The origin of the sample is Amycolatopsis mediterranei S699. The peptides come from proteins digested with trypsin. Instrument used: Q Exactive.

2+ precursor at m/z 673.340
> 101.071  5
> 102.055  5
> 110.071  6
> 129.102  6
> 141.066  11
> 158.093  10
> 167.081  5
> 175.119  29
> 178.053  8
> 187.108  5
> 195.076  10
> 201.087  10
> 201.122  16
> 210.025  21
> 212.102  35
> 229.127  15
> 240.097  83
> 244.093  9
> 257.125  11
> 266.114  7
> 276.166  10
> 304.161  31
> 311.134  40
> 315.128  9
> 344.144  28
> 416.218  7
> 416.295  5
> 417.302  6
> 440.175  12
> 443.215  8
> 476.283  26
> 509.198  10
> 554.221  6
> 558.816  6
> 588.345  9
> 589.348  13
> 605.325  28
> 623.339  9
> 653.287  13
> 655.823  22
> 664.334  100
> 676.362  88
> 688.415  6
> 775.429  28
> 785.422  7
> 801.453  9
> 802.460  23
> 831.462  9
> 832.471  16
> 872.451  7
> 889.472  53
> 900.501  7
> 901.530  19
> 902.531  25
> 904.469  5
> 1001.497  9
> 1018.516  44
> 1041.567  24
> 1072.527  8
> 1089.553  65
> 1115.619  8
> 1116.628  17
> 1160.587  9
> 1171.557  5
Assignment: [Carbamidomethyl]-QAAENVAESLTR (30%)
Precursor neutral mass: 1344.665 Da
Annotated peaks:
> 101.071  5 (imm Q)
> 102.055  5 (imm E)
> 110.071  6 (unknown)
> 129.102  6 (unknown)
> 141.066  11 (unknown)
> 158.093  10 (a1)
> 167.081  5 (unknown)
> 175.119  29 (y1)
> 178.053  8 (unknown)
> 187.108  5 (unknown)
> 195.076  10 (unknown)
> 201.087  10 (int AE)
> 201.122  16 (int SL)
> 210.025  21 (unknown)
> 212.102  35 (unknown)
> 229.127  15 (a2)
> 240.097  83 (b2-NH3)
> 244.093  9 (int EN)
> 257.125  11 (b2)
> 266.114  7 (unknown)
> 276.166  10 (y2)
> 304.161  31 (unknown)
> 311.134  40 (b3-NH3)
> 315.128  9 (int AEN)
> 344.144  28 (unknown)
> 416.218  7 (unknown)
> 416.295  5 (unknown)
> 417.302  6 (unknown)
> 440.175  12 (b4-NH3)
> 443.215  8 (unknown)
> 476.283  26 (y4)
> 509.198  10 (unknown)
> 554.221  6 (b5-NH3)
> 558.816  6 (unknown)
> 588.345  9 (unknown)
> 589.348  13 (unknown)
> 605.325  28 (y5)
> 623.339  9 (unknown)
> 653.287  13 (b6-NH3)
> 655.823  22 (unknown)
> 664.334  100 (prec-H2O^2)
> 676.362  88 (y6)
> 688.415  6 (unknown)
> 775.429  28 (y7)
> 785.422  7 (unknown)
> 801.453  9 (unknown)
> 802.460  23 (unknown)
> 831.462  9 (unknown)
> 832.471  16 (unknown)
> 872.451  7 (y8-NH3)
> 889.472  53 (y8)
> 900.501  7 (unknown)
> 901.530  19 (unknown)
> 902.531  25 (unknown)
> 904.469  5 (unknown)
> 1001.497  9 (y9-NH3)
> 1018.516  44 (y9)
> 1041.567  24 (unknown)
> 1072.527  8 (y10-NH3)
> 1089.553  65 (y10)
> 1115.619  8 (unknown)
> 1116.628  17 (unknown)
> 1160.587  9 (y11)
> 1171.557  5 (b11)